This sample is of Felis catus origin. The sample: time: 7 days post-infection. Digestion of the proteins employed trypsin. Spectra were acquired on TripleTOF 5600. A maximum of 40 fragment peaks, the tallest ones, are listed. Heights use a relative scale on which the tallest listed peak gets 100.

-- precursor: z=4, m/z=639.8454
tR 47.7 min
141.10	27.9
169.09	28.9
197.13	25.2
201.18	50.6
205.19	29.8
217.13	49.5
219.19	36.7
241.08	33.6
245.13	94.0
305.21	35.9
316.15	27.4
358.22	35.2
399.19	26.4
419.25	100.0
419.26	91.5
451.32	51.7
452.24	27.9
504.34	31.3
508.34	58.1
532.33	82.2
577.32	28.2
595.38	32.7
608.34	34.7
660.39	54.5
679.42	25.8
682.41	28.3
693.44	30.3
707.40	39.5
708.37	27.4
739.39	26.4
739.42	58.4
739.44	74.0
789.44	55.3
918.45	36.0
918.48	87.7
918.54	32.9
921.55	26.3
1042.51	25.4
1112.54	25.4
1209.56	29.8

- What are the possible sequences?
    (itraq8)-NLQEEISDLTEQLGSSGK(itraq8) (firm)

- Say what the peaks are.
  {"cleaved tag": 305.21, "b1": 419.26, "y1": 451.32, "a2": 504.34, "y2": 508.34, "b2": 532.33, "y3": 595.38, "b3": 660.39, "y4": 682.41, "y5": 739.42, "b4": 789.44, "b5": 918.48}

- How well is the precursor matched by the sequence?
  The theoretical value, m/z 639.8458, yields a relative error of -0.6 ppm.

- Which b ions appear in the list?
  b1, b2, b3, b4 and b5.

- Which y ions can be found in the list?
  y1, y2, y3, y4 and y5.